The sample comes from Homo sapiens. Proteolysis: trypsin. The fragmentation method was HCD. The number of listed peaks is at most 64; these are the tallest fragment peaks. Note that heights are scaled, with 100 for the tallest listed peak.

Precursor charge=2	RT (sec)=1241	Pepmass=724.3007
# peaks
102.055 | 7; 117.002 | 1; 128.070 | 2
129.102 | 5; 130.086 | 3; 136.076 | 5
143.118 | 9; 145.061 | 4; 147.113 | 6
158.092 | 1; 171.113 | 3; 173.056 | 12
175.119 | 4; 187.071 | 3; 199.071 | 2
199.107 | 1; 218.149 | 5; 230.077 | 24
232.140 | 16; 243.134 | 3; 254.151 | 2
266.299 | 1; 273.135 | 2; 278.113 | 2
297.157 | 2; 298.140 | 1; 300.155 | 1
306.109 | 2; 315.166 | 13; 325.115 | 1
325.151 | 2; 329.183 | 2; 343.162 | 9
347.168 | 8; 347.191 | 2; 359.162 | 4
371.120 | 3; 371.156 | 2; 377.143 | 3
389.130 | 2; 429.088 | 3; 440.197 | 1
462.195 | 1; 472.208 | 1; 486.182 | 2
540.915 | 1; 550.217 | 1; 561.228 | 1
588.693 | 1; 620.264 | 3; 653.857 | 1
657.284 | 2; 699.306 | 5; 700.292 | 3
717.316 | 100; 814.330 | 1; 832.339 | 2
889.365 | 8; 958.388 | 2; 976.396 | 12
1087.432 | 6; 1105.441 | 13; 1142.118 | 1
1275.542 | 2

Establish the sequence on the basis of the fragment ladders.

In neutral form, the 2+ precursor at m/z 724.3007 has a mass of 1446.587 Da.

Series: y; read from: C-terminus; start: water plus a proton (19.018):
y1 175.119: +156.101 = R
y2 232.140: +57.021 = G
y3 347.168: +115.028 = D
y4 462.195: +115.027 = D
y6 620.264: +158.069 = a gap that could be A + S, or G + T
y7 717.316: +97.052 = P
y8 832.339: +115.023 = D
y9 889.365: +57.026 = G
y10 976.396: +87.031 = S
y11 1105.441: +129.045 = E
y13 1275.542: +170.101 = a gap that could be A + V, or G + L/I
Last y ion to whole peptide (MH+): 172.05 = a gap that could be D + G

For the b series, read from the N-terminus and start from a proton (1.007):
b? 173.056: +172.049 = a gap that could be D + G
b? 230.077: +57.021 = G
b? 343.162: +113.085 = L/I
b? 472.208: +129.046 = E

What the steps support is [172.049]GLESGDP[158.069]DDGR; they leave the rest open. Any L could be I.

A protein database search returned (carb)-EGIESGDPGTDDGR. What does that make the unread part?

172.049: (carb)-E, 172.048 by calculation
158.069: GT, 158.069 by calculation
Calculated mass 1446.586 Da; observed 1446.587 Da.

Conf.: very high, 99%
Peak labels:
y1 +R 175.119
y2 +G 232.140
y3 +D 347.168
y4 +D 462.195
y6 +GT 620.264
y7 +P 717.316
y7^2 359.162
y8 +D 832.339
y9 +G 889.365
y10 +S 976.396
y11 +E 1105.441
y13 +GI 1275.542
b1 +(carb)-E 173.056
b2 +G 230.077
b3 +I 343.162
b4 +E 472.208
y1-17 158.092
y7-18 699.306
y7-17 700.292
y8-18 814.330
y10-18 958.388
y11-18 1087.432
b3-18 325.151
a1 145.061
a3 315.166
GI-28 internal 143.118
GI internal 171.113
IE internal 243.134
GIE internal 300.155
DPGT internal 371.156
ESGD internal 389.130
PGTDD internal 486.182
Imm-E 102.055